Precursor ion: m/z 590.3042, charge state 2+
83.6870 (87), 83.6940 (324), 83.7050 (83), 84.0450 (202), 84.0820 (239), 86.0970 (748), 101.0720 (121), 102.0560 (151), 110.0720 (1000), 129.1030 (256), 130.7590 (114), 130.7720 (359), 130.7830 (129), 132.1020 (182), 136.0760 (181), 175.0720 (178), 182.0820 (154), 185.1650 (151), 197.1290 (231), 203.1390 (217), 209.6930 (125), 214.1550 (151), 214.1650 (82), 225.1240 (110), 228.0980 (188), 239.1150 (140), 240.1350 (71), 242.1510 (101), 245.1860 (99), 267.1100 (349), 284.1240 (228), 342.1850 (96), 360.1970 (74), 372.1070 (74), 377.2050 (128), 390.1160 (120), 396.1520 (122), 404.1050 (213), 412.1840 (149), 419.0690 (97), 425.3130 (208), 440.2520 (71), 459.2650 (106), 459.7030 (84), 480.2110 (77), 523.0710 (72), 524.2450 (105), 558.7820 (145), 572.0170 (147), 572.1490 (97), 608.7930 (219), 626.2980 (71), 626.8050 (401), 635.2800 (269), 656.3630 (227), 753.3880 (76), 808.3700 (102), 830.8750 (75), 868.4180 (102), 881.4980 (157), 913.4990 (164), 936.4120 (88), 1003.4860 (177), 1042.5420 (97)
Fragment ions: 132.10 y1 | 245.19 y2 | 656.36 y6 | 913.50 y8 | 1042.54 y9 | 267.11 b2 | 396.15 b3 | 524.25 b4 | 459.70 b8-NH3++ | 239.12 a2 | 284.12 internal-PGE | 412.18 internal-PGEQ | 84.05 imm. E-H2O | 84.08 imm. K-NH3 | 86.10 imm. L/I | 101.07 imm. Q | 102.06 imm. E | 110.07 imm. H
Putative IDs: {"HEEKPGEQIL": "99%"}
Calculated monoisotopic mass: 1178.5932 Da
Precursor error: +0.6 ppm
Bonds covered: 6 of 9
Source protein: Transport and Golgi organization protein 1 homolog (MIA3, Q5JRA6)
Organism: Homo sapiens
Measured neutral mass: 1178.594 Da
Order taken from the database: P5-Q8

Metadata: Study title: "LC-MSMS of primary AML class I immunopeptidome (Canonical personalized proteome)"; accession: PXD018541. Organism: Homo sapiens. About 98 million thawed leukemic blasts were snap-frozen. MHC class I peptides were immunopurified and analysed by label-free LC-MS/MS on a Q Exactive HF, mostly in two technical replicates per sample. These are peptides measured without any protease digest. For these measurements the instrument was Q Exactive HF.